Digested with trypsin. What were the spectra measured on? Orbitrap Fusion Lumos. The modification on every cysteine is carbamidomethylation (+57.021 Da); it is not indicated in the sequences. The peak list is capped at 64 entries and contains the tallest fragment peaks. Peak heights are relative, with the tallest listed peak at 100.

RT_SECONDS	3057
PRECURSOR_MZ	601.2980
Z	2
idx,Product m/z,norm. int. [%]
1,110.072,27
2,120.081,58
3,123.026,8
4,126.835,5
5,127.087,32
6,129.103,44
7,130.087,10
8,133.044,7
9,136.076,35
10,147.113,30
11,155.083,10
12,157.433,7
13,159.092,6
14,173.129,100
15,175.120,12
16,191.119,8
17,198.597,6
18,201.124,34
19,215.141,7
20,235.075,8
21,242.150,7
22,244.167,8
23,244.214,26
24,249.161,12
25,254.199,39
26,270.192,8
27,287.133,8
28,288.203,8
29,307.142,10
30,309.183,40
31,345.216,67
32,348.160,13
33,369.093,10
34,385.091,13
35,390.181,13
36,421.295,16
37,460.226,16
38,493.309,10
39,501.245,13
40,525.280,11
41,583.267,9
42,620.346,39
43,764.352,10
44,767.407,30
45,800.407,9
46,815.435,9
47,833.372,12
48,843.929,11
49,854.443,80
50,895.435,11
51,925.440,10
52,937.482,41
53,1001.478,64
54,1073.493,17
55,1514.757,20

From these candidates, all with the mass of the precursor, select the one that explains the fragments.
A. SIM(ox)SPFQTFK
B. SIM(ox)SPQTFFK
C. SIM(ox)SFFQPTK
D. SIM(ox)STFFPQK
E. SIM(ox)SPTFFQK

The peptide is SIM(ox)SFFQPTK (C). Tally of matched b and y ions: 7 for A, 7 for B, 9 for C, 7 for D and 7 for E.

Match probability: 0.99
Marked peaks:
| m/z | ion |
|---|---|
| 120.081 | imm. F |
| 129.103 | y1-18 |
| 130.087 | y1-17 |
| 147.113 | y1 |
| 173.129 | a2 |
| 201.124 | b2 |
| 235.075 | internal-M(ox)S |
| 345.216 | y3 |
| 348.160 | b3 |
| 501.245 | y8^2+ |
| 620.346 | y5 |
| 767.407 | y6 |
| 854.443 | y7 |
| 937.482 | y8-64 |
| 1001.478 | y8 |